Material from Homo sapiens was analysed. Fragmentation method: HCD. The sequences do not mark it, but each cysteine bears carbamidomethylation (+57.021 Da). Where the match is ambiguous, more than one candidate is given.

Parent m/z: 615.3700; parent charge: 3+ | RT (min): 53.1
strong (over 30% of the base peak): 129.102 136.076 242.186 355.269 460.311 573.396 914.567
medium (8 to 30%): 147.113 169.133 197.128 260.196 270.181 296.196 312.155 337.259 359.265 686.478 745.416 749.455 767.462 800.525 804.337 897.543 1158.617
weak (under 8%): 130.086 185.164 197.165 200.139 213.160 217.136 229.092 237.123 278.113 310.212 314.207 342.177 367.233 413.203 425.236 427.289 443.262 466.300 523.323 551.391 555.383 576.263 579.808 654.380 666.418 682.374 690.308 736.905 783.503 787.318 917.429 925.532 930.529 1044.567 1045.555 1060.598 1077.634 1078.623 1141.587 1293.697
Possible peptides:
#1 LKIPVDTYNNILTVLK: strong, 90%
Modified residues: none | Elemental formula: C86H146N20O24 | Backbone bonds with an ion: 13 of 15 | Protein: Vacuolar protein sorting-associated protein 35 (VPS35, Q96QK1) | Precursor neutral mass: 1843.088 Da | Order not fixed by the main ion series: L1-K2, P4-V5
Fragment assignments: y_5 at 573.396, y_1-H2O at 129.102, imm. Y at 136.076, b_2 at 242.186, y_8 at 914.567, b_3 at 355.269, y_4 at 460.311, y_6 at 686.478, y_2 at 260.196, y_7 at 800.525, b_7 at 767.462, b_10 at 1158.617, b_3-H2O^2 at 169.133, internal LTV-H2O at 296.196, internal PVD at 312.155, y_3 at 359.265, y_1 at 147.113, y_8-NH3 at 897.543, b_7-H2O at 749.455, internal PV at 197.128, b_3-H2O at 337.259, y_13^2 at 745.416, y_1-NH3 at 130.086, internal PVDT at 413.203, b_9 at 1044.567, b_10^2 at 579.808, internal NN at 229.092, b_6 at 666.418, b_8 at 930.529, y_11 at 1293.697, y_13-NH3^2 at 736.905, y_5-H2O at 555.383, y_9 at 1077.634, b_10-NH3 at 1141.587, y_9-NH3 at 1060.598, internal PVDTYN at 690.308, internal IPVD at 425.236, b_5 at 551.391, internal VL at 213.160, internal LTV at 314.207, internal PVDTY at 576.263, internal YN at 278.113, y_7-NH3 at 783.503, internal VL-CO at 185.164, internal NNI at 342.177, internal ILTV at 427.289, internal IPV at 310.212